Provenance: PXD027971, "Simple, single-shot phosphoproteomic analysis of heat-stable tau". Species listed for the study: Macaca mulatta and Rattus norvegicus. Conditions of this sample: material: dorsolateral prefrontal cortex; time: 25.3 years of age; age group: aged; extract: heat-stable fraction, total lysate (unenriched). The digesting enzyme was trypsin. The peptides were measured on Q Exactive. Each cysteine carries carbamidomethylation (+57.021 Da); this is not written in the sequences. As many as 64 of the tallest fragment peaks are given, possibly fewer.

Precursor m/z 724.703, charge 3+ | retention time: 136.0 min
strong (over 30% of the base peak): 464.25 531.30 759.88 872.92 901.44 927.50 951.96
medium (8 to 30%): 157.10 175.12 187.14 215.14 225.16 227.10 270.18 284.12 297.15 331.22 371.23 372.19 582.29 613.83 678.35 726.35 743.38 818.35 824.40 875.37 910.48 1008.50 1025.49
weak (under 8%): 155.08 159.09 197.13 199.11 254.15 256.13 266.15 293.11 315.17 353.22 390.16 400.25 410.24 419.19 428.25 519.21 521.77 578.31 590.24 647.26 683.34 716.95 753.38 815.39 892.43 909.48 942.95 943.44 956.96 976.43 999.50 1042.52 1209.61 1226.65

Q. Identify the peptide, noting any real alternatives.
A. GVLTGPEYEALDALPDAERR
Probability: 99%
Other possibilities: nothing close

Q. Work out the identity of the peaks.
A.
ion	m/z
internal GP	155.08
b2	157.10
y1	175.12
internal LT-CO	187.14
internal LT-H2O	197.13
internal PE-CO	199.11
internal LT	215.14
internal PE	227.10
internal TGP	256.13
y4²⁺	266.15
b3	270.18
internal GPE	284.12
internal EY	293.11
y2	331.22
b4-H2O	353.22
b4	371.23
y6²⁺	372.19
internal PEY	390.16
a5	400.25
b5-H2O	410.24
b5	428.25
y8²⁺	464.25
internal PEYE	519.21
y9²⁺	521.77
y4	531.30
y10²⁺	578.31
internal PEYEA	590.24
y11²⁺	613.83
y12²⁺	678.35
y6-NH3	726.35
y6	743.38
y13²⁺	759.88
y14-H2O²⁺	815.39
y14²⁺	824.40
y15²⁺	872.92
y16-H2O²⁺	892.43
y16²⁺	901.44
y8-H2O	909.48
y8-H2O isotope	910.48
y8	927.50
y17-H2O²⁺	942.95
y17-NH3²⁺	943.44
y17²⁺	951.96
y18²⁺	1008.50
y9-NH3	1025.49
y9	1042.52
y11-NH3	1209.61
y11	1226.65

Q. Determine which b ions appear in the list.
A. b2, b3, b4 and b5.